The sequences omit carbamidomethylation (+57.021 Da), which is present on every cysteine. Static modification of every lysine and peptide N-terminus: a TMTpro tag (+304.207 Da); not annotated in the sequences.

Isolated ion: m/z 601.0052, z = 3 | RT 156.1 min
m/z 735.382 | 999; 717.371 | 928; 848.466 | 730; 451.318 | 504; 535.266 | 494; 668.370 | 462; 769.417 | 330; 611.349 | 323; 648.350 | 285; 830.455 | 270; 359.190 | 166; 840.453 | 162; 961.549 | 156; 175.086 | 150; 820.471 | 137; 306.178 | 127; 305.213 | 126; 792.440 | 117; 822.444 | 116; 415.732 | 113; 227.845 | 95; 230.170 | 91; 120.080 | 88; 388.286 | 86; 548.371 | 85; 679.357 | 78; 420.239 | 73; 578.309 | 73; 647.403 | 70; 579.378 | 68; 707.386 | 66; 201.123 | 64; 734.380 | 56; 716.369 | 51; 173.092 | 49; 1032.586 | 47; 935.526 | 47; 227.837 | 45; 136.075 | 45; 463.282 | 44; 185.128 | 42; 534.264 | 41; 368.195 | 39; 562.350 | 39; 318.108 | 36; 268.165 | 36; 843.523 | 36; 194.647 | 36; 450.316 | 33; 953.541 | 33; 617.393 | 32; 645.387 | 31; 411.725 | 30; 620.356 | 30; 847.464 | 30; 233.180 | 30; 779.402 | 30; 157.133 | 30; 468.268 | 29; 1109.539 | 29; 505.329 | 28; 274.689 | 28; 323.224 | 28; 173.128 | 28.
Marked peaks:
- y1, 451.318
- y2, 611.349
- y2^2, 306.178
- y3, 668.370
- y4, 769.417
- y5, 840.453
- y6, 953.541
- b1, 420.239
- b2, 535.266
- b3, 648.350
- b4, 735.382
- b5, 848.466
- b6, 961.549
- b7, 1032.586
- y5-H2O, 822.444
- y5-H2O^2, 411.725
- y6-H2O, 935.526
- y6-H2O^2, 468.268
- b4-H2O, 717.371
- b5-H2O, 830.455
- a3, 620.356
- a4, 707.386
- a5, 820.471
- internal LA-CO, 157.133
- internal AT, 173.092
- internal IS-CO, 173.128
- internal LA, 185.128
- internal IS, 201.123
- intact tag, 305.213
Peptide call: DDISILATGCK (prob. 99%)
Mods: only the fixed ones
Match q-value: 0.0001
Protein: TP53-binding protein 1 (TP53BP1, Q12888)
Location: 595-605
Residues whose order the peaks leave open: none

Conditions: Biological source: Homo sapiens. The digestion used trypsin. Fragmentation: HCD.